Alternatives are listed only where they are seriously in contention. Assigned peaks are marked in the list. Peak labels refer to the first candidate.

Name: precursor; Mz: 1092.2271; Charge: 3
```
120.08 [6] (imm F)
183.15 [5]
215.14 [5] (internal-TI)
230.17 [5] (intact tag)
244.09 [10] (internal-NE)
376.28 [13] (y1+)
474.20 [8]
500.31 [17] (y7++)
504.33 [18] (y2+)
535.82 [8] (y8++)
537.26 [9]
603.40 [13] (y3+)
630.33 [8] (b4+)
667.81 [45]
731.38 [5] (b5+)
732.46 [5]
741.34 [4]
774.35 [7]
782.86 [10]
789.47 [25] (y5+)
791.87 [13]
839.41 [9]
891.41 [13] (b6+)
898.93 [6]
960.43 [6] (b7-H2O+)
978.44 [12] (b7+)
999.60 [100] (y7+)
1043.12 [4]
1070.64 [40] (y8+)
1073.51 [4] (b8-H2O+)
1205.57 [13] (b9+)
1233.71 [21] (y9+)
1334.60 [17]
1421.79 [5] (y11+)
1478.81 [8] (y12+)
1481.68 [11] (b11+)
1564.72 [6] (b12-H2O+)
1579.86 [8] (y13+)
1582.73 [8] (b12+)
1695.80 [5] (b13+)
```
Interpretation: [+229.1629]-VEGDTC[+57.0215]SLNEFTITGSTYAPIGEVQK[+229.1629]
ID confidence: near certain
Other possibilities: none in contention
Mods: a TMT 6/10/11-plex tag on the N-terminus, carbamidomethylation on C6 and a TMT 6/10/11-plex tag on K26; Calculated mass: 3273.6481 Da; Precursor error: +3.5 ppm; Intensity explained: 73%; Bonds covered: 17 of 25; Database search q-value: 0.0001; Observed mass: 3273.659 Da

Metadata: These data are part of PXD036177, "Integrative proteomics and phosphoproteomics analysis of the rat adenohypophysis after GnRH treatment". Derived from Rattus norvegicus. Experimental condition: material: adenohypophysis; multiplexed conditions: negative control and GnRH (gonadorelin) treated. The enzyme used for digestion was trypsin. Which instrument and fragmentation? Q Exactive HF and HCD.